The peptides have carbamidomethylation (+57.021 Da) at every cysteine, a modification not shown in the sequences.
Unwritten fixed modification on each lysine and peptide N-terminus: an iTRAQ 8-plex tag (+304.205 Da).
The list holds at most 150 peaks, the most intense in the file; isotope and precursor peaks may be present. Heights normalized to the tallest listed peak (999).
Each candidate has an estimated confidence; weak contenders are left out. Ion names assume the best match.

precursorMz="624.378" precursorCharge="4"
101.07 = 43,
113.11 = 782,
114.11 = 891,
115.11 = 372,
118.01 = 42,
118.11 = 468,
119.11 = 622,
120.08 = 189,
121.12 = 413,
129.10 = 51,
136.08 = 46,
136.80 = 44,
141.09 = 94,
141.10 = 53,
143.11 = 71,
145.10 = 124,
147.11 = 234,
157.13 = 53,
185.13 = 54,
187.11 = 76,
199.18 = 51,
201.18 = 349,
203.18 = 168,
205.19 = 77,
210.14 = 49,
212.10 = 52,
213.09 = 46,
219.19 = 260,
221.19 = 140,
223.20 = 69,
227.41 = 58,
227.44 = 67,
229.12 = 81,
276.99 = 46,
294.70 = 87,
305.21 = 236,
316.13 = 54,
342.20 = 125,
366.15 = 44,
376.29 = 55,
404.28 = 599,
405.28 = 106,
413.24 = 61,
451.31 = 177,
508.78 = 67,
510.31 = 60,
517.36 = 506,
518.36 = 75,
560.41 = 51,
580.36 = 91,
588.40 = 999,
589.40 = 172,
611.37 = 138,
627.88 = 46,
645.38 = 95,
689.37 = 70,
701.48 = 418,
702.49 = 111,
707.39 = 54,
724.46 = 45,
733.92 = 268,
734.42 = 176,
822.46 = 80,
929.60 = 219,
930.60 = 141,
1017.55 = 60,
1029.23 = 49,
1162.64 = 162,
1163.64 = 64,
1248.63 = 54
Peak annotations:
| m/z | ion |
|---|---|
| 588.40 | b3 |
| 114.11 | reporter |
| 113.11 | reporter |
| 119.11 | reporter |
| 404.28 | b1 |
| 517.36 | b2 |
| 118.11 | reporter |
| 701.48 | b4 |
| 121.12 | reporter |
| 115.11 | reporter |
| 733.92 | y7^2 |
| 305.21 | whole tag |
| 929.60 | b6 |
| 451.31 | y1 |
| 734.42 | y7^2 iso1 |
| 589.40 | b3 iso1 |
| 930.60 | b6 iso1 |
| 342.20 | internal LLD |
| 702.49 | b4 iso1 |
| 405.28 | b1 iso1 |
| 580.36 | y2 |
| 229.12 | internal LD |
| 822.46 | y4 |
| 413.24 | internal ALLD |
| 376.29 | a1 |
| 185.13 | internal LA |
| 157.13 | internal LA-CO |
| 560.41 | a3 |
| 627.88 | y5^2 |
| 101.07 | Imm-Q |
Match: VLALLDVPDKNQEK (99%)
PTMs: only the fixed ones
Formula: C91[13C]21H192N27[15N]3O32
Monoisotopic mass: 2493.4935 Da
Explained intensity: 70%
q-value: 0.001
Precursor neutral mass: 2493.483 Da
Order not shown by the fragments: L5-D6, P8-D9, N11-Q12

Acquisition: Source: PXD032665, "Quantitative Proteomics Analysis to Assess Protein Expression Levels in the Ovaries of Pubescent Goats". The specimen is from Capra hircus. Sample details: strain: Anhui white goat; material: ovary; itraq mix: prepubertal and pubertal ovaries. The sample was digested using trypsin. Acquisition instrument: Q Exactive HF.